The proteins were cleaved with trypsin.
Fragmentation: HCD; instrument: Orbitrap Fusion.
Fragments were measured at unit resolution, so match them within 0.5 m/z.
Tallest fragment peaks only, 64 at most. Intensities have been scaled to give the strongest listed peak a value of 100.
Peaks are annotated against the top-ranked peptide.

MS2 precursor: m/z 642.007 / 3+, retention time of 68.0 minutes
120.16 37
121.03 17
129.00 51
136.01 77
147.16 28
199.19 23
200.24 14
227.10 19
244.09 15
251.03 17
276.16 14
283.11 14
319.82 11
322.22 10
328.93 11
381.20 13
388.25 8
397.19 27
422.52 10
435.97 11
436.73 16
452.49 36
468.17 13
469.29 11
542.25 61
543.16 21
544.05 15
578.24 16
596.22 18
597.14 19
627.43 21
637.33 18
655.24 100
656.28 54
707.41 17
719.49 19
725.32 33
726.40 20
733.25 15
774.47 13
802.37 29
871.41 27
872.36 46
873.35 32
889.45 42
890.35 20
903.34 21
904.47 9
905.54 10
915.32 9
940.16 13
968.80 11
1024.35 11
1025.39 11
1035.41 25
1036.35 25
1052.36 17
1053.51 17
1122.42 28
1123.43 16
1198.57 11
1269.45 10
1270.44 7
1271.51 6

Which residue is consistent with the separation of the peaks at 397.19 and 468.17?
The separation is 70.98, consistent with alanine (A) at residue mass 71.04.

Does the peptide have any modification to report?
The answer is no.

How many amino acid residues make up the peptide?
It contains 17 residues.

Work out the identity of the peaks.
y1 147.16; y3 397.19; y3²⁺ 199.19; y4 468.17; y5 596.22; y6 725.32; y7 872.36; y8 1035.41; y9 1122.42; y10 1269.45; b6 542.25; b7 655.24; b8 802.37; b10 1052.36; y5-H2O 578.24; b7-H2O 637.33; b9-H2O 871.41; a1 or y1-H2O 129.00; b9 or b16²⁺ 889.45; F immonium 120.16; Y immonium 136.01; b6 iso1 543.16; b7 iso1 656.28; y6 iso1 726.40; y7 iso1 873.35; y9 iso1 1123.43; y10 iso1 1270.44

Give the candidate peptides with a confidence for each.
RVGASALFSYFEQAHIK
Estimated confidence: firm
Other candidates: n/a

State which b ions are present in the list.
b6, b7, b8 and b10.

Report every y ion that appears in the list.
y1, y3, y4, y5, y6, y7, y8, y9 and y10.

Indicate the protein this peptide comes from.
54 kDa nucleoporin (nup54.S, A0A8J1LKZ2), residues 337 to 353; it is shared, with other genes numbering 2.